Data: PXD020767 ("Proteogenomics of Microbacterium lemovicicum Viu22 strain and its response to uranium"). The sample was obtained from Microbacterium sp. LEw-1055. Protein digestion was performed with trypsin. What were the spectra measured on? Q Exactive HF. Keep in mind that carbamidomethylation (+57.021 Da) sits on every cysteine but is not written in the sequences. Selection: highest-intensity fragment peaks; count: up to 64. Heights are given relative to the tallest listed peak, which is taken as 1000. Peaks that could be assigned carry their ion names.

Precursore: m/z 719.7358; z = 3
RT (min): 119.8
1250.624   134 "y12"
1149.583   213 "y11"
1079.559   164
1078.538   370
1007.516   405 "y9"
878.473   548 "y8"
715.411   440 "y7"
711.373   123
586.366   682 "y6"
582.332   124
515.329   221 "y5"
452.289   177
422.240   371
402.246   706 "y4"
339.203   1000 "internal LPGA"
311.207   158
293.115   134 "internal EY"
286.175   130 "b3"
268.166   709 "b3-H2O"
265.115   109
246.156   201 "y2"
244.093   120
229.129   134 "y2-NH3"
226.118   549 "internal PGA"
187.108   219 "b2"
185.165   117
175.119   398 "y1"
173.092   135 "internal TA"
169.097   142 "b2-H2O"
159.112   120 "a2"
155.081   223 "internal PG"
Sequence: VSVIGLPGALTAAEYEALGVAR
Confidence: firm, 99%
Mods: none | Precursor mass error: +0.7 ppm | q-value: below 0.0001 | Measured neutral mass: 2156.186 Da